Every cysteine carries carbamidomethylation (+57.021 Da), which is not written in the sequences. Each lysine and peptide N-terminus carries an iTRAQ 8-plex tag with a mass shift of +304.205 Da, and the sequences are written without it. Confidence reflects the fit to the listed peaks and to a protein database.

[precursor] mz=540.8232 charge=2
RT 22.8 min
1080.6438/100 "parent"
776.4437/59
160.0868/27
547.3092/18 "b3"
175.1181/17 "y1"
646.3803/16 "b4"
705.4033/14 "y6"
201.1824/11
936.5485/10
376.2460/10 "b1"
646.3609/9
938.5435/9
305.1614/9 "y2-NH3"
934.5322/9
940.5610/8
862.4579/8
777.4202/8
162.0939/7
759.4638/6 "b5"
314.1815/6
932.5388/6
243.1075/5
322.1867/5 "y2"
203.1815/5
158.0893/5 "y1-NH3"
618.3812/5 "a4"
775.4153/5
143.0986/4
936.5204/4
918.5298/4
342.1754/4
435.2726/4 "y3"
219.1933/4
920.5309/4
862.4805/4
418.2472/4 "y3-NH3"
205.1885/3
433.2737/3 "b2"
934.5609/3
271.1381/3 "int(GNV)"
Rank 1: AGNVIFR (99%)
Modified residues: only the fixed ones; Molecular formula: C42[13C]7H81N14[15N]O12; Monoisotopic mass: 1079.6394 Da; Share of listed intensity explained: 49%; Bonds covered: 6 of 6; Protein: Succinyl-CoA:3-ketoacid coenzyme A transferase 1, mitochondrial (Oxct1, Q9D0K2); Position in protein: 218-224; Organism: Mus musculus; Measured neutral mass: 1079.632 Da

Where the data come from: Sampled organism(s): Mus musculus. Experimental condition: material: cultured fibroblast cells; time: 24 h treatment; medium: DMEM with 10% fetal bovine serum; mixed in run: normal NIH-3T3 and Ras-transformed NIH-3T3 cells treated with vehicle (DMSO), geldanamycin, PU-H71 or pochoxime A. Peptides were generated by digestion with trypsin. Mass spectrometer used: TripleTOF 5600.